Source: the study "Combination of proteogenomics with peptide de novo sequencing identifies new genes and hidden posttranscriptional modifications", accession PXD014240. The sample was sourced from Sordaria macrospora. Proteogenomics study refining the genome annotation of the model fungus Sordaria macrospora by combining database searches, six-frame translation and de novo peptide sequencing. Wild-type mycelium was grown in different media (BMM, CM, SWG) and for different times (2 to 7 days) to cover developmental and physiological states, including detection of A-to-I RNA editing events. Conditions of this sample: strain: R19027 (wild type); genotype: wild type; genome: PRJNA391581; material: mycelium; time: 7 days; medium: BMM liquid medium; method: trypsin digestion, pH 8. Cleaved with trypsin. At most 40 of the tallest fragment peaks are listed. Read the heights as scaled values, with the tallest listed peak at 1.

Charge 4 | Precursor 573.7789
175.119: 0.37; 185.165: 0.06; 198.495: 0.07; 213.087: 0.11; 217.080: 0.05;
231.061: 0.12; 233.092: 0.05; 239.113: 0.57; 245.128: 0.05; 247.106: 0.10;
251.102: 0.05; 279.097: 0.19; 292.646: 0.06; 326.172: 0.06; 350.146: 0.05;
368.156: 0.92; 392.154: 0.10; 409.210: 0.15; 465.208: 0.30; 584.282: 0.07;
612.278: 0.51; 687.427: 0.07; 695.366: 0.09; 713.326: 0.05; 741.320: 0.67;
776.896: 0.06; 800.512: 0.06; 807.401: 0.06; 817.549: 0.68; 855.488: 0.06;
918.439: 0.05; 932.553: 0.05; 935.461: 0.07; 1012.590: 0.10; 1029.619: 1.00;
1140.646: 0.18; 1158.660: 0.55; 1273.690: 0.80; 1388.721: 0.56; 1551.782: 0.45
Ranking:
1. THEPFEYDDEPDLLFIRR 98%
PTMs: none | Calculated monoisotopic mass: 2291.0859 Da | Precursor error: +0.3 ppm | Matched intensity: 82% | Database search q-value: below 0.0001
Assigned peaks:
175.119: 0.37 <y1>; 185.165: 0.06 <?>; 198.495: 0.07 <?>; 213.087: 0.11 <internal PD>; 217.080: 0.05 <?>;
231.061: 0.12 <internal DD>; 233.092: 0.05 <?>; 239.113: 0.57 <b2>; 245.128: 0.05 <internal PF>; 247.106: 0.10 <?>;
251.102: 0.05 <internal YD-CO>; 279.097: 0.19 <internal YD>; 292.646: 0.06 <?>; 326.172: 0.06 <internal PDL>; 350.146: 0.05 <b3-H2O>;
368.156: 0.92 <b3>; 392.154: 0.10 <?>; 409.210: 0.15 <?>; 465.208: 0.30 <b4>; 584.282: 0.07 <a5>;
612.278: 0.51 <b5>; 687.427: 0.07 <y5-NH3>; 695.366: 0.09 <?>; 713.326: 0.05 <a6>; 741.320: 0.67 <b6>;
776.896: 0.06 <?>; 800.512: 0.06 <y6-NH3>; 807.401: 0.06 <?>; 817.549: 0.68 <?>; 855.488: 0.06 <?>;
918.439: 0.05 <?>; 932.553: 0.05 <?>; 935.461: 0.07 <?>; 1012.590: 0.10 <y8-NH3>; 1029.619: 1.00 <y8>;
1140.646: 0.18 <y9-H2O>; 1158.660: 0.55 <y9>; 1273.690: 0.80 <y10>; 1388.721: 0.56 <y11>; 1551.782: 0.45 <y12>